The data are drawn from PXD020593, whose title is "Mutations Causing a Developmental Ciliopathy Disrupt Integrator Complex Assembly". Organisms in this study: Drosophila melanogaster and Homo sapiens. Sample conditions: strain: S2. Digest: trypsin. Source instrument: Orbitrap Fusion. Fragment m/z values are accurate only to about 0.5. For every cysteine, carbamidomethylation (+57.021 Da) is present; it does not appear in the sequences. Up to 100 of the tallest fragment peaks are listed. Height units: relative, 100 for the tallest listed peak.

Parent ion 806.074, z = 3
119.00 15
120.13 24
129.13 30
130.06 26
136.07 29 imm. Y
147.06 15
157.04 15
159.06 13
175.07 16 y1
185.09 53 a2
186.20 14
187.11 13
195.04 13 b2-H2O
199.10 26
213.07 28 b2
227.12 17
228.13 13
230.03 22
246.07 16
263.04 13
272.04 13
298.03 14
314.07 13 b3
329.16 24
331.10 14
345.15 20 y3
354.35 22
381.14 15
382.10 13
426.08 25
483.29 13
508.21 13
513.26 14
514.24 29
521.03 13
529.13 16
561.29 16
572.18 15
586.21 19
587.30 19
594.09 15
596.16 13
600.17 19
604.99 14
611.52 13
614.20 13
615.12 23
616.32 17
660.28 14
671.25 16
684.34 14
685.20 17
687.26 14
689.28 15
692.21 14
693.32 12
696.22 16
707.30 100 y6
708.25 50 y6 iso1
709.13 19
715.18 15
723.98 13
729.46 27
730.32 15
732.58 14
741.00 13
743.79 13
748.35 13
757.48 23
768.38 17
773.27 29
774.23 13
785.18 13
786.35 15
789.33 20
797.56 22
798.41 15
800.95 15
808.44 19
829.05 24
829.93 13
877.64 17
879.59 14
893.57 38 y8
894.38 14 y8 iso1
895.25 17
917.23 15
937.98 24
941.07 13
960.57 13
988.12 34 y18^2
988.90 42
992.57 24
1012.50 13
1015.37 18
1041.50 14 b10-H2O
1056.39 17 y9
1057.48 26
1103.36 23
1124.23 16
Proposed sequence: LVTQTSESNVSVDYSVPQHGLR
ID confidence: 99%
Not ruled out: none close
Molecular formula: C103H166N30O37; Calculated monoisotopic mass: 2415.2030 Da; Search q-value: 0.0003; Protein: Translation initiation factor eIF2B subunit beta (eIF2Bbeta, O76863); Location: 109-130; Order not fixed by the main ion series: L1-V2, T5-D13, S15-V16, P17-H19, G20-L21